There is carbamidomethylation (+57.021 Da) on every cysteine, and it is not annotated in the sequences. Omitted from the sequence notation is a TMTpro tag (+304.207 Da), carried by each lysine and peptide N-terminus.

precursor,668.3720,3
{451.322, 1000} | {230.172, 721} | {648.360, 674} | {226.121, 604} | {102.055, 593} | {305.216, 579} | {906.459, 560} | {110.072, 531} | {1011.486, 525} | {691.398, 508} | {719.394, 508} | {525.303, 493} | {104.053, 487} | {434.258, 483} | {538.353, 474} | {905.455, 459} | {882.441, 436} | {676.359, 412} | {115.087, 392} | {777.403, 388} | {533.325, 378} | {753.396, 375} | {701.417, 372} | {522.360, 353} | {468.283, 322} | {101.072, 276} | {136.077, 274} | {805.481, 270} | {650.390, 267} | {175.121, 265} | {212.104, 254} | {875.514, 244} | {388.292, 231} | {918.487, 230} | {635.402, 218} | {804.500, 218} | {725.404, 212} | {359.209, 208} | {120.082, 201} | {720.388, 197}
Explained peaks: 451.322 y1+ +K, 701.417 y3+ +SY, 434.258 b1+ +E, 676.359 b3+ +QN, 918.487 b5+ +IE, 648.360 a3+, 101.072 imm. Q, 102.055 imm. E, 136.077 imm. Y, 305.216 cleaved tag
Leading candidate: EQNIEVDGLSYK (probable)
PTMs: only the fixed ones
Calculated monoisotopic mass: 2002.0868 Da
Matched intensity: 30%
Bonds covered: 5 of 11
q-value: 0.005
Protein's organism: Mus musculus
Precursor neutral mass: 2002.094 Da

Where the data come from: Taxon: Mus musculus. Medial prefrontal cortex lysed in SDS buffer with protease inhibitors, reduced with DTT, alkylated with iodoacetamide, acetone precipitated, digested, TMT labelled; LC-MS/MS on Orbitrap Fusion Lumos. Experimental condition: material: medial prefrontal cortex. Proteolysis was carried out with trypsin. Spectrometer: Orbitrap Fusion Lumos.